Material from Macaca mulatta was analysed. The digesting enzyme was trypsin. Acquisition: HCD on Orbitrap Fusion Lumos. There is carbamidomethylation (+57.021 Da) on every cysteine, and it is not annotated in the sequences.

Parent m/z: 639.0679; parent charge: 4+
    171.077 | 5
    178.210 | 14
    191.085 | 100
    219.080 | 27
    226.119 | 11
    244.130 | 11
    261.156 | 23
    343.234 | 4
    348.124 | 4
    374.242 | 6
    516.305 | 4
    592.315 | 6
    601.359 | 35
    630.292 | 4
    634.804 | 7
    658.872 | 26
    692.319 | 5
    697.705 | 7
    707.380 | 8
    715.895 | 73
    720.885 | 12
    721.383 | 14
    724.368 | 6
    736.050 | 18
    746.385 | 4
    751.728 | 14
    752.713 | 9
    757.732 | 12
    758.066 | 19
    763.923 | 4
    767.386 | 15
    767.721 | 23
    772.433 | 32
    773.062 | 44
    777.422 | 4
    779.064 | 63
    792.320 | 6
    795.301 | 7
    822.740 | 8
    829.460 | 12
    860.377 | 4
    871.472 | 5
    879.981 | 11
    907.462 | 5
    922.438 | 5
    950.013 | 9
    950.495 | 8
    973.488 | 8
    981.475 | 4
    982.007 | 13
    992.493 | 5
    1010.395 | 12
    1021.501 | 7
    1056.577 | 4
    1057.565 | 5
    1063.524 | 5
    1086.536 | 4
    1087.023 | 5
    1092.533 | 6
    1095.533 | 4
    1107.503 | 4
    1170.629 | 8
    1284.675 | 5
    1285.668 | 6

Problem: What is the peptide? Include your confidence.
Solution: SMEDKGM[Oxidation]TNINDGLLRGISMLNK (almost certain, 99%)

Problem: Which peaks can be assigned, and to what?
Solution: 191.085 [a2], 219.080 [b2], 244.130 [y2-NH3], 261.156 [y2], 348.124 [b3], 374.242 [y3], 516.305 [y9++], 592.315 [y5], 601.359 [y11++], 634.804 [prec-NH3++++], 658.872 [y12++], 697.705 [y19+++], 707.380 [y13-NH3++], 715.895 [y13++], 736.050 [y20+++], 763.923 [y14-NH3++], 772.433 [y14++], 779.064 [y21+++], 795.301 [b7], 822.740 [y22+++], 829.460 [y15++], 871.472 [y16-NH3++], 879.981 [y16++], 950.013 [y18-CH4SO++], 973.488 [y18-NH3++], 981.475 [b18++], 982.007 [y18++], 1010.395 [b9]

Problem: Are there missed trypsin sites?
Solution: 2 (after K5 and R16).

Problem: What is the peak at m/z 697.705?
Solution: m/z 697.705 = y19+++; the last 19 residues (KGMTNINDGLLRGISMLNK), charge 3+.